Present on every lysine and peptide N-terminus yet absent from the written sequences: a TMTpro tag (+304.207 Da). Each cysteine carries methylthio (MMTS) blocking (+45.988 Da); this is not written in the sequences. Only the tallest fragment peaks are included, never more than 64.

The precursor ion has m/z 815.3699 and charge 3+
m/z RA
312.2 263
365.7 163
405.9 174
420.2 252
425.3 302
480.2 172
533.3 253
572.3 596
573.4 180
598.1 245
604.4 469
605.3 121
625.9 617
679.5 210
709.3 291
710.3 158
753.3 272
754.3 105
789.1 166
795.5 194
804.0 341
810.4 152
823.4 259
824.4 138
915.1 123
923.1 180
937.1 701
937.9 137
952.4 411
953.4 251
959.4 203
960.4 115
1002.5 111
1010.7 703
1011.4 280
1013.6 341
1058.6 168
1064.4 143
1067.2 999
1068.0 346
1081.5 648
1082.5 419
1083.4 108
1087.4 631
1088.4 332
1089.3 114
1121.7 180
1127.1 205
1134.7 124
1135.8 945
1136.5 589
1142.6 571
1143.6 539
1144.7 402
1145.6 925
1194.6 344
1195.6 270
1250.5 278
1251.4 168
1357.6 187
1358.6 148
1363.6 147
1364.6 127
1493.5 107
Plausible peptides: {"DIACGCQYLEENHFIHR": "near certain, 99%"}
PTMs: only the fixed ones; Monoisotopic mass: 2443.0866 Da; Mass error: +0.5 ppm; Matched intensity: 66%; Bonds covered: 16 of 16; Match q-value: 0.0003; Source protein: ALK tyrosine kinase receptor (ALK, Q9UM73); Location: 1232-1248; Species: Homo sapiens; Observed mass: 2443.088 Da; Residues the ladder does not order: none
Peaks accounted for: 312.2 y2, 425.3 y3, 572.3 y4, 709.3 y5, 823.4 y6, 952.4 y7, 1081.5 y8, 1194.6 y9, 598.1 y9^2, 1357.6 y10, 679.5 y10^2, 420.2 b1, 533.3 b2, 604.4 b3, 753.3 b4, 810.4 b5, 959.4 b6, 1087.4 b7, 1250.5 b8, 625.9 b8^2, 1363.6 b9, 937.1 b13^2, 1010.7 b14^2, 1067.2 b15^2, 1135.8 b16^2, 1064.4 y8-17, 573.4 y4 M+1, 605.3 b3 M+1, 710.3 y5 M+1, 754.3 b4 M+1, 824.4 y6 M+1, 953.4 y7 M+1, 960.4 b6 M+1, 1082.5 y8 M+1, 1088.4 b7 M+1, 1195.6 y9 M+1, 1251.4 b8 M+1, 1358.6 y10 M+1, 1364.6 b9 M+1

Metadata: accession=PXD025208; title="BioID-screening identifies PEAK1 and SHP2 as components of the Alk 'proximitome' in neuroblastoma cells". Source organism: Homo sapiens. Experimental condition: strain: neuroblastoma cell line expressing inducible ALK-BirA*; material: cells; extract: streptavidin pull-down of biotinylated proteins. enzyme=trypsin. Precursors were fragmented using CID; instrument: Orbitrap Fusion Lumos. MS2 resolution: low (0.5 m/z tolerance).